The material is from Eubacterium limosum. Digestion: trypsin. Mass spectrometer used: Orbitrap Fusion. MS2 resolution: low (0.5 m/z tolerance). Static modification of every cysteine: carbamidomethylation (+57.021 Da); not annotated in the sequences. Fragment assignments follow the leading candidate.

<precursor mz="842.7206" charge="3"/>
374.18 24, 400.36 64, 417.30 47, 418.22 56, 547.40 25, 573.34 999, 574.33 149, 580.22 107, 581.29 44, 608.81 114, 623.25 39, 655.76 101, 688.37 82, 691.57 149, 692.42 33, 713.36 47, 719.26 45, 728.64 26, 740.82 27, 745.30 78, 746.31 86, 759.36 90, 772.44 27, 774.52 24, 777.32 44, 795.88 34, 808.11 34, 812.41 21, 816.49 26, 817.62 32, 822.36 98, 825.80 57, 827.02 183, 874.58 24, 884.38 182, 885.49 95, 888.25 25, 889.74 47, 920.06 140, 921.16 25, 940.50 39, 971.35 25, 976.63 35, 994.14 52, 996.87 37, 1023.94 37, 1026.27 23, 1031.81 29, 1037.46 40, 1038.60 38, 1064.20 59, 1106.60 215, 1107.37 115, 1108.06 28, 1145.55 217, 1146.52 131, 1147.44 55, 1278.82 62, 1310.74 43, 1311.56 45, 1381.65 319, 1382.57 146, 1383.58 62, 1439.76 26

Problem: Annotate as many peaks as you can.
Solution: 573.34 (y9++) | 1381.65 (b12) | 1145.55 (y9) | 1106.60 (y18++) | 827.02 (y13++) | 884.38 (y14++) | 691.57 (b12++) | 1382.57 (b12 13C) | 920.06 (y15++) | 1146.52 (y9 13C) | 608.81 (y10++) | 655.76 (b11++) | 759.36 (b7) | 688.37 (b6) | 745.30 (y12++) | 400.36 (y3) | 1310.74 (b11) | 1037.46 (b9) | 976.63 (y16++) | 547.40 (y4) | 874.58 (b8)

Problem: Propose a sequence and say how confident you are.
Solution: SNIPYLADYCLAPCDPEFPQR
Posterior probability: 99%
Alternatives: none

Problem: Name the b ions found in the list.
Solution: b6, b7, b8, b9, b11 and b12.

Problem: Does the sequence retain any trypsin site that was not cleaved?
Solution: None present.